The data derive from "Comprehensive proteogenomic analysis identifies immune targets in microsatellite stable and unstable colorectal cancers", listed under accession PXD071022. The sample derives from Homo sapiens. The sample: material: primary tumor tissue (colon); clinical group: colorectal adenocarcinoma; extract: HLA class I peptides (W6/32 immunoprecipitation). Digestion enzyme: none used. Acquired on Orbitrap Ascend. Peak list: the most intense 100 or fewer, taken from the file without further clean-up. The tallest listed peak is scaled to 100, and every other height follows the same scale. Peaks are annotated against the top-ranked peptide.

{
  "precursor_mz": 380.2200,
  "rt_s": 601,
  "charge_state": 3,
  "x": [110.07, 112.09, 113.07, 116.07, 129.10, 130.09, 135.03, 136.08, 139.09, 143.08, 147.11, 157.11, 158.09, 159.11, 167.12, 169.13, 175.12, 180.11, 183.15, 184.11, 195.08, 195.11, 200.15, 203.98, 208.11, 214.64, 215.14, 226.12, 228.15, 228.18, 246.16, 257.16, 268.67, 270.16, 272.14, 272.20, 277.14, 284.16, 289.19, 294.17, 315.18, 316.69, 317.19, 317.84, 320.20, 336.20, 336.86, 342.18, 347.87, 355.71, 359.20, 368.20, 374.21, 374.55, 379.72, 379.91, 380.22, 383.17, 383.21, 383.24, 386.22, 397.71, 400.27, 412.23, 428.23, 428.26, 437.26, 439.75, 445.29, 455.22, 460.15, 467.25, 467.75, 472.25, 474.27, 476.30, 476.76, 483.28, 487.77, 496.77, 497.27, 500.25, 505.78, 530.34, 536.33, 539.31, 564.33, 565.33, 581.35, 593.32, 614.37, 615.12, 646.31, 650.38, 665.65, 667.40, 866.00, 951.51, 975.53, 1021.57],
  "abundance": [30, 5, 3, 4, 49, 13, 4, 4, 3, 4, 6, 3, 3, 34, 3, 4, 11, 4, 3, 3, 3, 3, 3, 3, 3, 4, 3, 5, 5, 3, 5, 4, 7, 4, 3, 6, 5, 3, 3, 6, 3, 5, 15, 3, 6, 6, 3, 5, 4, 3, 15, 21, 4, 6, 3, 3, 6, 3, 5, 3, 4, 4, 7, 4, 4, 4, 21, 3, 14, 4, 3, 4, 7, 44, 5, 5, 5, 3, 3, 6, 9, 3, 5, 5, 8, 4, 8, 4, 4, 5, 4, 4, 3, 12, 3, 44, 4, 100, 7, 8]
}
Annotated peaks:
129.10  y1-H2O
472.25  b4
667.40  y5
110.07  H immonium
130.09  y1-NH3
650.38  y5-NH3
147.11  y1
496.77  b8++
374.55  precursor-NH3+++
383.21  b6++
530.34  y4
112.09  R-NH3 immonium
374.21  precursor-H2O+++
257.16  y4-NH3++
455.22  b4-NH3
439.75  b7++
228.18  a2
487.77  b8-H2O++
Possible identities: {"RVTDHRINK": "99%"}
Modifications: none
Formula: C47H83N19O14
Theoretical neutral mass: 1137.6367 Da
Precursor error: +1.3 ppm
Bond coverage: 5 of 8
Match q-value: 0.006
From protein: Peptide chain release factor 1-like, mitochondrial (MTRF1L, Q9UGC7)
Position in protein: 333-341
Organism: Homo sapiens
Measured neutral mass: 1137.638 Da
Order taken from the database: R1-D4